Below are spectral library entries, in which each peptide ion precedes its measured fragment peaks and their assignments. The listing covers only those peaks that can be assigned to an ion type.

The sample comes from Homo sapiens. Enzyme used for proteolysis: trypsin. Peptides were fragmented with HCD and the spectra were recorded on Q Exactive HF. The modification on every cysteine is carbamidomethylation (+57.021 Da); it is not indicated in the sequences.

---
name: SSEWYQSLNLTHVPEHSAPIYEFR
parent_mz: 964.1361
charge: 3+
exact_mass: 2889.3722
mzs: [120.081, 136.076, 157.061, 159.092, 175.071, 175.119, 256.129, 286.104, 292.129, 304.114, 316.130, 322.189, 338.181, 462.199, 490.192, 560.287, 653.255, 673.334, 673.838, 764.372, 791.390, 824.433, 841.919, 895.464, 898.456, 946.451, 955.478, 982.508, 1012.021, 1012.525, 1055.544, 1056.045, 1111.049, 1119.573, 1201.111, 1285.624, 1294.140, 1345.658, 1444.714, 1446.680]
intensities: [164, 265, 83, 529, 81, 225, 310, 356, 81, 322, 132, 216, 82, 132, 298, 78, 116, 168, 207, 81, 123, 317, 96, 109, 81, 120, 333, 173, 98, 160, 336, 532, 315, 300, 302, 117, 126, 999, 115, 90]
assignment: ["Imm-F", "Imm-Y", "b2-H2O+", "Imm-W", "b2+", "y1+", "int SAP", "b3-H2O+", "int YQ", "b3+", "int EW", "y2+", "int THV", "a4+", "b4+", "y9++", "b5+", "y11++", "y11++ iso1", "b13-H2O++", "y13++", "y6+", "y14++", "y7+", "y15++", "b16-NH3++", "y16++", "y8+", "y17++", "y17++ iso1", "y18++", "y18++ iso1", "y19-NH3++", "y9+", "y20++", "y21-NH3++", "y21++", "y11+", "y12+", "b12+"]
Match confidence: 99%

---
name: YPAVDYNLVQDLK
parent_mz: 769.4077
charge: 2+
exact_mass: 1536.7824
mzs: [129.102, 130.086, 136.076, 147.113, 233.129, 260.197, 261.123, 268.164, 332.161, 375.222, 383.192, 503.278, 602.351, 687.867, 829.472, 936.435, 992.533, 1107.573, 1206.647, 1277.676]
intensities: [486, 241, 999, 443, 296, 322, 316, 186, 267, 94, 127, 153, 125, 240, 136, 106, 118, 364, 223, 268]
assignment: ["y1-H2O+", "y1-NH3+", "Imm-Y", "y1+", "a2+", "y2+", "b2+", "int PAV", "b3+", "y3+", "int PAVD", "y4+", "y5+", "y12++", "y7+", "b8+", "y8+", "y9+", "y10+", "y11+"]
Match confidence: 90%